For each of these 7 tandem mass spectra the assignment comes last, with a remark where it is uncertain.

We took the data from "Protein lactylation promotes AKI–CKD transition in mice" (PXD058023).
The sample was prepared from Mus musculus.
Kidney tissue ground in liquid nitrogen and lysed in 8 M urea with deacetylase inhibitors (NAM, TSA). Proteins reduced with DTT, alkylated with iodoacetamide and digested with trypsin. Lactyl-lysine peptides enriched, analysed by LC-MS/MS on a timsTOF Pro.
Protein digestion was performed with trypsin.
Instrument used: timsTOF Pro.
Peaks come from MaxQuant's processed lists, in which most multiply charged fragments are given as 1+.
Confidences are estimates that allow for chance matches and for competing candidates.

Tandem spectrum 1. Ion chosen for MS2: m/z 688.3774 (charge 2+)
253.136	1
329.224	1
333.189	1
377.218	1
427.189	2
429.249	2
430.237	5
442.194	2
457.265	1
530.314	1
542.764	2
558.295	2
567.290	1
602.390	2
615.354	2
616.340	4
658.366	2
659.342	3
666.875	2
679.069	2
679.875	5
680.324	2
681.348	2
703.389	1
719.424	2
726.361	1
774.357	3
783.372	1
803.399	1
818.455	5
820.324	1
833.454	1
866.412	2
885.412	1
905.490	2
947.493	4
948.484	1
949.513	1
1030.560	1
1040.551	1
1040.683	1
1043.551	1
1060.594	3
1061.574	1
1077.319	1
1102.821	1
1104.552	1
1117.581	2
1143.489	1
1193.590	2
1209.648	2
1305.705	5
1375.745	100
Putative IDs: {"APFLETDQLK(+86.04)K": "65%", "APFLETDQLKK(+86.04)": "25%"}
Source protein: CD166 antigen (Alcam, Q61490)
Protein positions: 143-153
Fragment matches under the best match:
mz,ion
429.249,b4
558.295,b5
602.390,y4
659.342,b6
679.875,p-NH3²⁺
774.357,b7
818.455,y6
885.412,b8-NH3
947.493,y7
1043.551,y8-NH3
1060.594,y8
1375.745,p

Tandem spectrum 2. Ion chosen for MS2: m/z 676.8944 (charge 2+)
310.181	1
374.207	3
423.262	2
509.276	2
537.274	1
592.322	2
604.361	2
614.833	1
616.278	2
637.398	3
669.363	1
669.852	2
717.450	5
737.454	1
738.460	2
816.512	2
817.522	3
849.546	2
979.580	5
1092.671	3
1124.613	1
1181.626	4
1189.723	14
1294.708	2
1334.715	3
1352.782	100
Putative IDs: {"YPLYVLK(+86.04)VSGK": "75%", "YPLYVLKVSGK(+86.04)": "10%"}
Source protein: Carboxypeptidase B2 (Cpb2, Q9JHH6)
Protein positions: 155-165
Fragment matches under the best match:
mz,ion
374.207,b3
509.276,a4
537.274,b4
604.361,y5
717.450,y6
816.512,y7
979.580,y8
1092.671,y9
1189.723,y10
1352.782,p

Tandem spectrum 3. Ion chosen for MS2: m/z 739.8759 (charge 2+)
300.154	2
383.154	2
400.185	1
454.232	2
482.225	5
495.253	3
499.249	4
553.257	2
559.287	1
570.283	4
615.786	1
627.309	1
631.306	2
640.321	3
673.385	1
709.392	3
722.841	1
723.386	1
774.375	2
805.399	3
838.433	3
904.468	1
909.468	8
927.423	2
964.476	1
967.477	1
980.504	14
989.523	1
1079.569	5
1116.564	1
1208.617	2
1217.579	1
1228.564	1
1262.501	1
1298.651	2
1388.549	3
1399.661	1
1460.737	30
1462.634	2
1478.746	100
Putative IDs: {"QAAEVAAEK(+86.04)SFNK": "90%"}
Source protein: Pre-mRNA-splicing factor RBM22 (Rbm22, Q8BHS3)
Protein positions: 278-290
Fragment matches:
mz,ion
300.154,int(AEV)
383.154,b4-NH3
400.185,b4
482.225,b5-NH3
495.253,y4
499.249,b5
553.257,b6-NH3
570.283,b6
640.321,y11²⁺
709.392,y5
838.433,y6
909.468,y7
967.477,b9-NH3
980.504,y8
1079.569,y9
1208.617,y10
1478.746,p

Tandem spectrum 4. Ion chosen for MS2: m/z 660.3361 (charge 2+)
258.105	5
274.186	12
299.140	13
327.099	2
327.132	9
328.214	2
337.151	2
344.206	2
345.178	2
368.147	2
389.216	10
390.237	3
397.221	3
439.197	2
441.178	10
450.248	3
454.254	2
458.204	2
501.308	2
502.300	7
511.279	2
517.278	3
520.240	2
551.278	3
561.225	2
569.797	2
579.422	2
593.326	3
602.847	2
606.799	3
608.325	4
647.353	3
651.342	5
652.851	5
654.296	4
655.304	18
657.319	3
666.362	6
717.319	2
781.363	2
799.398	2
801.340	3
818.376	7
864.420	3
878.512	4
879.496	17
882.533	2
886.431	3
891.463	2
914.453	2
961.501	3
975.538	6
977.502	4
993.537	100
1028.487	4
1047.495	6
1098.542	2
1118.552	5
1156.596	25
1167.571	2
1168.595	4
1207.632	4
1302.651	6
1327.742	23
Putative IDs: unassigned

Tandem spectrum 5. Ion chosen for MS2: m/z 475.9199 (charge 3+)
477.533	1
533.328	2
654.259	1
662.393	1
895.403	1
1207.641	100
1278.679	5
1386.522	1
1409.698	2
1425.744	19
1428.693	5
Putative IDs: unknown

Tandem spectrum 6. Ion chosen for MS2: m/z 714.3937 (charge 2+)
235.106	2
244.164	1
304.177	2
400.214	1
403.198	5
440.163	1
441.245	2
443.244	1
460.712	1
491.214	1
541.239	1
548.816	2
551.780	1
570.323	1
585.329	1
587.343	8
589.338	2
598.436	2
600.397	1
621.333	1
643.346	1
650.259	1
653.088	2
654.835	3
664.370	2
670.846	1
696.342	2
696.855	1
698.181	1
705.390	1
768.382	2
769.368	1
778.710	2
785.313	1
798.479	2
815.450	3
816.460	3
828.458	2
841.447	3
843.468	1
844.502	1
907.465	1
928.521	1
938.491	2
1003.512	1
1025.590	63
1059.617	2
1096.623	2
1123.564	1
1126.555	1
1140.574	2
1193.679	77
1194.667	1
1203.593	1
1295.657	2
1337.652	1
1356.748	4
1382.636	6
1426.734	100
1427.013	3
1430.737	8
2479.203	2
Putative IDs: {"AYPAPLEVPK(+86.04)EK": "60%", "AYPAPLEVPKEK(+86.04)": "30%"}
Source protein: 26S proteasome non-ATPase regulatory subunit 1 (Psmd1, Q3TXS7)
Protein positions: 812-823
Fragment matches under the best match:
mz,ion
235.106,b2
403.198,b4
548.816,y9²⁺
587.343,y4
705.390,p-H2O²⁺
815.450,y6
841.447,b8
938.491,b9
1025.590,y8
1096.623,y9
1193.679,y10
1356.748,y11

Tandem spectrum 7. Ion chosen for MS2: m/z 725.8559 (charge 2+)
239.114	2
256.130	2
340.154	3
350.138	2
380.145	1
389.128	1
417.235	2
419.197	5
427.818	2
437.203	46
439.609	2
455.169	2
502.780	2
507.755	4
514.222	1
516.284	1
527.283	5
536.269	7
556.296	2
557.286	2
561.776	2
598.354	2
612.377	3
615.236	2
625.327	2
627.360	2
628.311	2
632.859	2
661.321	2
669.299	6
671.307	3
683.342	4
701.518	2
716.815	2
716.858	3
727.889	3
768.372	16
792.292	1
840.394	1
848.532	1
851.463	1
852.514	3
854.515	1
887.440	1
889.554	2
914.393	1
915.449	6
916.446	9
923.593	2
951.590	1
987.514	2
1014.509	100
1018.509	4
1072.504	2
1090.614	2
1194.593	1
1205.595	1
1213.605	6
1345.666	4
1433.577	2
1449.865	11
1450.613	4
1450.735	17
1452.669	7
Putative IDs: {"HEGMK(+86.04)VFVPTGY": "90%"}
Source protein: Epoxide hydrolase 1 (Ephx1, Q9D379)
Protein positions: 387-398
Fragment matches:
mz,ion
239.114,a2
256.130,int(PTG)
340.154,y3
419.197,y4-H2O
437.203,y4
455.169,b4
507.755,b8²⁺
536.269,y5
669.299,b5
683.342,y6
716.858,p-H2O²⁺
768.372,b6
887.440,a7
915.449,b7
1014.509,b8
1194.593,b10-H2O